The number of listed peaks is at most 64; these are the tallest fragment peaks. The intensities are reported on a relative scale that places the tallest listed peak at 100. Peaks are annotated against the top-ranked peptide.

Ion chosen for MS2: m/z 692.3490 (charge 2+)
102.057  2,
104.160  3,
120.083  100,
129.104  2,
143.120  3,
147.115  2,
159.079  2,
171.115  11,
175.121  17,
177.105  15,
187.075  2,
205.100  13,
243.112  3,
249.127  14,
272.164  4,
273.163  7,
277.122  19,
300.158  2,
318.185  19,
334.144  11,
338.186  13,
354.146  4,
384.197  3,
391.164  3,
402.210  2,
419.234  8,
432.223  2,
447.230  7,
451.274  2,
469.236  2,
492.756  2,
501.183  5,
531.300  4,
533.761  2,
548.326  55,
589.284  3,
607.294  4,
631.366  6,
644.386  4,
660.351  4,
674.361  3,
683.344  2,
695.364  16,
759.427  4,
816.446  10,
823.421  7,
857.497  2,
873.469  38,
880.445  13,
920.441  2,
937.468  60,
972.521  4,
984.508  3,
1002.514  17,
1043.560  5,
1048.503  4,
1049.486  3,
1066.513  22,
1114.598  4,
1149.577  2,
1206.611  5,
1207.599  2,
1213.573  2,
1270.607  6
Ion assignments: 102.057 is imm(E) | 120.083 is imm(F) | 143.120 is a2 | 159.079 is internal EG-CO | 171.115 is b2 | 175.121 is y1 | 177.105 is internal GF-CO | 187.075 is internal EG | 205.100 is internal GF | 243.112 is internal GGQ | 249.127 is internal FE-CO | 277.122 is internal FE | 318.185 is b3 | 334.144 is internal GFE | 338.186 is y2 | 391.164 is internal GFEG | 419.234 is a4 | 447.230 is b4 | 451.274 is y3 | 469.236 is y8++ | 531.300 is y4-NH3 | 533.761 is y9++ | 548.326 is y4 | 607.294 is y10++ | 631.366 is y5-CH4SO | 660.351 is precursor-CH4SO++ | 683.344 is precursor-H2O++ | 695.364 is y5 | 759.427 is y6-CH4SO | 816.446 is y7-CH4SO | 823.421 is y6 | 873.469 is y8-CH4SO | 880.445 is y7 | 920.441 is y8-NH3 | 937.468 is y8 | 1002.514 is y9-CH4SO | 1048.503 is y9-H2O | 1049.486 is y9-NH3 | 1066.513 is y9 | 1149.577 is y10-CH4SO | 1206.611 is y11-CH4SO | 1213.573 is y10 | 1270.607 is y11
Proposed peptides:
1. LGFEGGQM[Oxidation]PLYR (prob. 0.99)
Molecular formula: C62H94N16O18S | Error: +13.1 ppm | Bonds covered: 11 of 11 | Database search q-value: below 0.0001 | Organism: Leuconostoc gelidum | Neutral mass: 1382.683 Da | Order not shown by the fragments: none

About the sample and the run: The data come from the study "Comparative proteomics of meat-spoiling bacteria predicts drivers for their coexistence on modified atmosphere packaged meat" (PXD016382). Conditions of this sample: material: bacterial cells; medium: meat simulation medium; time: exponential growth phase. Digested with trypsin. Instrument = Q Exactive HF-X; fragmentation = HCD.